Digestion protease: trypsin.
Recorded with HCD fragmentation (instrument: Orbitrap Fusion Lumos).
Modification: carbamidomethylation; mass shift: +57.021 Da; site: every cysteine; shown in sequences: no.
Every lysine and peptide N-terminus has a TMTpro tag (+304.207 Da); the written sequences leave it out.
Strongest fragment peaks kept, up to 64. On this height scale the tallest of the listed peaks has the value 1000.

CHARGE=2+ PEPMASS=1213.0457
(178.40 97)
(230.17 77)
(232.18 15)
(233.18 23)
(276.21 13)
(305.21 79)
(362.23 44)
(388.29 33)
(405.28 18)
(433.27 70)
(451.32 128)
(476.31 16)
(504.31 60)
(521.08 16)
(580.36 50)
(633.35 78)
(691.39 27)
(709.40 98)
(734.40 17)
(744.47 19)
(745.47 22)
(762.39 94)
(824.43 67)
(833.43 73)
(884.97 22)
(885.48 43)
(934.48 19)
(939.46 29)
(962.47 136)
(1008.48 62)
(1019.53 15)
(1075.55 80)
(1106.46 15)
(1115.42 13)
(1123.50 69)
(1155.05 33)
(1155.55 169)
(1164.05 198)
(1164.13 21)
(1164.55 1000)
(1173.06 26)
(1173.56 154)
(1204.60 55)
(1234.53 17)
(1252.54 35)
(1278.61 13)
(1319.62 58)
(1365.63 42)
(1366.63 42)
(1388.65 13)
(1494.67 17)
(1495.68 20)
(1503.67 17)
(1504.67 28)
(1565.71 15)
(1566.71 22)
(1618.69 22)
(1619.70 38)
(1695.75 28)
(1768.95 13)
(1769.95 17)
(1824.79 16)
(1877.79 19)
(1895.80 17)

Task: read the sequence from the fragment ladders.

The precursor at m/z 1213.0457, charge 2+, has a neutral mass of 2424.077 Da.

y-ion series, C-terminus onward, starting at 19.018 (water plus a proton):
y1 451.32: +432.30 = K(+304.21)
y2 580.36: +129.04 = E
y3 709.40: +129.04 = E
y4 824.43: +115.03 = D
y5 939.46: +115.03 = D
y6 1106.46: +167.00 = S(+79.97)
From: last y ion; to: whole peptide (MH+); difference: 1318.62 = a gap that this step does not resolve

b series, N-terminal end first, starting from the mass of a proton (1.007):
b1 362.23: +361.22 = G with the terminal +304.21
b2 433.27: +71.04 = A
b3 504.31: +71.04 = A
b4 633.35: +129.04 = E
b5 762.39: +129.04 = E
b6 833.43: +71.04 = A
b7 962.47: +129.04 = E
b8 1075.55: +113.08 = L/I
b9 1204.60: +129.05 = E
b10 1319.62: +115.02 = D

Match: GAAEEAELEDS[Phospho]DDEEK, calculated mass 2424.071 Da. The ladders do not distinguish L from I.

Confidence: 0.99
Annotated peaks:
- 305.21: cleaved tag
- 362.23: b1
- 405.28: a2
- 433.27: b2
- 451.32: y1
- 476.31: a3
- 504.31: b3
- 580.36: y2
- 633.35: b4
- 691.39: y3-H2O
- 709.40: y3
- 734.40: a5
- 762.39: b5
- 824.43: y4
- 833.43: b6
- 934.48: a7
- 939.46: y5
- 962.47: b7
- 1008.48: y6-H3PO4
- 1075.55: b8
- 1106.46: y6
- 1123.50: y7-H3PO4
- 1164.05: p-H3PO4^2
- 1204.60: b9
- 1252.54: y8-H3PO4
- 1319.62: b10
- 1365.63: y9-H3PO4
- 1366.63: y9-H3PO4 M+1
- 1388.65: b11-H3PO4
- 1494.67: y10-H3PO4
- 1495.68: y10-H3PO4 M+1
- 1503.67: b12-H3PO4
- 1504.67: b12-H3PO4 M+1
- 1565.71: y11-H3PO4
- 1566.71: y11-H3PO4 M+1
- 1618.69: b13-H3PO4
- 1619.70: b13-H3PO4 M+1